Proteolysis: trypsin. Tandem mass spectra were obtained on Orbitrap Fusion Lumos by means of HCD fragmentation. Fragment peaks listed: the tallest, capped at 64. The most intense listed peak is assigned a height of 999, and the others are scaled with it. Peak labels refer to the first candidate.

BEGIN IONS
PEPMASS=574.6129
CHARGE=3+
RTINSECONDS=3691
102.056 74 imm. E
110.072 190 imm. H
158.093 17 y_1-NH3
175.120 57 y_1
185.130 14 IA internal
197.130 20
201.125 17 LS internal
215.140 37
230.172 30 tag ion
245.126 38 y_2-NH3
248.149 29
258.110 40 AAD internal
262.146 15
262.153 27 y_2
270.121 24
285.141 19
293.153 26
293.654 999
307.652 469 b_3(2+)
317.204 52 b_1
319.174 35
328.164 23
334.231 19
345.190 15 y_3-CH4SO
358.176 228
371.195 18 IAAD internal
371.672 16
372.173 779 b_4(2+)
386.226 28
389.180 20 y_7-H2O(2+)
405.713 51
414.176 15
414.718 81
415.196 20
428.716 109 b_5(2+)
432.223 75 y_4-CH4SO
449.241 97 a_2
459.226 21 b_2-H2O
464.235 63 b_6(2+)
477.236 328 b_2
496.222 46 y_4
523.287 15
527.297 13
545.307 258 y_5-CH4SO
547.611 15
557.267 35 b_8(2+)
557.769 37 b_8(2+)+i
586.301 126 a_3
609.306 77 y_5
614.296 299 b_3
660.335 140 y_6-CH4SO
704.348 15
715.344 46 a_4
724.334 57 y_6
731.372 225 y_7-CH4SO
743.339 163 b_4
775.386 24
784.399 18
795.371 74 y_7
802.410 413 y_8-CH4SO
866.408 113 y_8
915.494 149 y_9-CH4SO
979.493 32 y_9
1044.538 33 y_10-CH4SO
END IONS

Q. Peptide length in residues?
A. Peptide length = 13 residues.

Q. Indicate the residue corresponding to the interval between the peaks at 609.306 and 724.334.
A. The distance between the peaks is 115.028, which fits the residue mass of aspartate (D), 115.027.

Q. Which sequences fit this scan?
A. {"[+229.1629]-SC[+57.0215]HEIAADLSM[+15.9949]SR": "99%"}

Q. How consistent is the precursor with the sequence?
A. theoretical_mz=574.6098; error=+5.4 ppm.

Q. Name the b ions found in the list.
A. b1, b2, b3, b4, b5, b6 and b8.

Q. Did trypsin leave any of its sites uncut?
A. No site was missed.

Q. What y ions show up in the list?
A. y1, y2, y4, y5, y6, y7, y8 and y9.